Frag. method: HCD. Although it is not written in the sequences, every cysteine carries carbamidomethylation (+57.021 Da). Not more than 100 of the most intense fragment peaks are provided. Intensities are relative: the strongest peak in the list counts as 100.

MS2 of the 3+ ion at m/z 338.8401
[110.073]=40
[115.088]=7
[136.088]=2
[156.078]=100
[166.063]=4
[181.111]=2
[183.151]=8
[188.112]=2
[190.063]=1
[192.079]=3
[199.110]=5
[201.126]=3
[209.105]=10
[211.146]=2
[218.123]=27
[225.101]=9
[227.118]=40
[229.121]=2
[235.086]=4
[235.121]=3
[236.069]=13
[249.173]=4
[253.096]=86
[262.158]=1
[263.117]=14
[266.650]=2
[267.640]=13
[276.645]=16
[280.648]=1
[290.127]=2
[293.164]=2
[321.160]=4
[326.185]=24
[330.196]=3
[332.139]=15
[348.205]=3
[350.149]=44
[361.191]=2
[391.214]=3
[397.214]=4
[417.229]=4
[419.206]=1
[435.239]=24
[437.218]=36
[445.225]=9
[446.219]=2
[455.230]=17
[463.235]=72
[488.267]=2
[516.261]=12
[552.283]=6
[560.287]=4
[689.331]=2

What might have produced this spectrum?
DHPLPEVAH 99%

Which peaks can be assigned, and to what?
156.078 (y1) | 253.096 (b2) | 463.235 (b4) | 350.149 (b3) | 110.073 (imm. H) | 227.118 (y2) | 437.218 (y4-18) | 435.239 (a4) | 326.185 (y3) | 455.230 (y4) | 276.645 (y5^2) | 332.139 (b3-18) | 267.640 (y5-18^2) | 209.105 (y2-18) | 445.225 (b4-18) | 225.101 (a2) | 183.151 (int PL-28) | 552.283 (y5) | 397.214 (int PEVA) | 560.287 (b5) | 235.086 (b2-18) | 235.121 (int HP) | 201.126 (int EV-28) | 348.205 (int HPL) | 689.331 (b6) | 211.146 (int PL) | 229.121 (int EV) | 280.648 (b5^2)

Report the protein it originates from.
Cytochrome c oxidase subunit 4 isoform 1, mitochondrial (COX4I1, P13073), residues 43 to 51.

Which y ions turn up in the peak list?
y1, y2, y3, y4 and y5.

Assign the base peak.
The ion at m/z 156.078 is y1, corresponding to the last residue (H), charge 1+.